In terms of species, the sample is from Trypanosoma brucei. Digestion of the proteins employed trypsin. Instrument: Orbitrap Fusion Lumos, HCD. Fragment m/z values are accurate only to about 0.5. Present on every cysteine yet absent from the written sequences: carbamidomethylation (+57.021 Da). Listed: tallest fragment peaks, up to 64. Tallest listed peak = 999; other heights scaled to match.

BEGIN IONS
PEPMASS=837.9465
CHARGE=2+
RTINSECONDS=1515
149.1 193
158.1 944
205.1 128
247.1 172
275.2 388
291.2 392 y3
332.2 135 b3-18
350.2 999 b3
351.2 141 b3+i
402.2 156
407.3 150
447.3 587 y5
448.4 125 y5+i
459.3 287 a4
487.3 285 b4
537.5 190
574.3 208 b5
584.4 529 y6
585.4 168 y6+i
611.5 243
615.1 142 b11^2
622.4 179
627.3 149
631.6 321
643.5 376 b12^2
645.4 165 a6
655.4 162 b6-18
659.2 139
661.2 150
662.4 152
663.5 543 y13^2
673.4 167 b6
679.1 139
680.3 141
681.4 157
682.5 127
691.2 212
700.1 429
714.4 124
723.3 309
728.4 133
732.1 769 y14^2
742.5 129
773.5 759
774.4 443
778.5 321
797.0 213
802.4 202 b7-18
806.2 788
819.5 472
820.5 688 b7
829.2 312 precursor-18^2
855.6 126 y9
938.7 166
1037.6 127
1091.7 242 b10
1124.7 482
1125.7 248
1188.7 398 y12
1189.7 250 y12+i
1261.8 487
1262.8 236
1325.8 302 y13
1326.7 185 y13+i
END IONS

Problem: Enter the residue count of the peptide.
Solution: The peptide is 16 residues long.

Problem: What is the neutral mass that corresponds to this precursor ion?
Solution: In daltons, 1673.878, from (m/z − 1.00728) × 2.

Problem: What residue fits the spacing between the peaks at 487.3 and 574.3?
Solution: The spacing comes out at 87.0. That corresponds to serine (S), residue mass 87.0.

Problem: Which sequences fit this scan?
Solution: IVHHSVM(ox)SALHGVSGK - almost certain, 99%

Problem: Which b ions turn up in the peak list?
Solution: b3, b4, b5, b6, b7, b10, b11 and b12.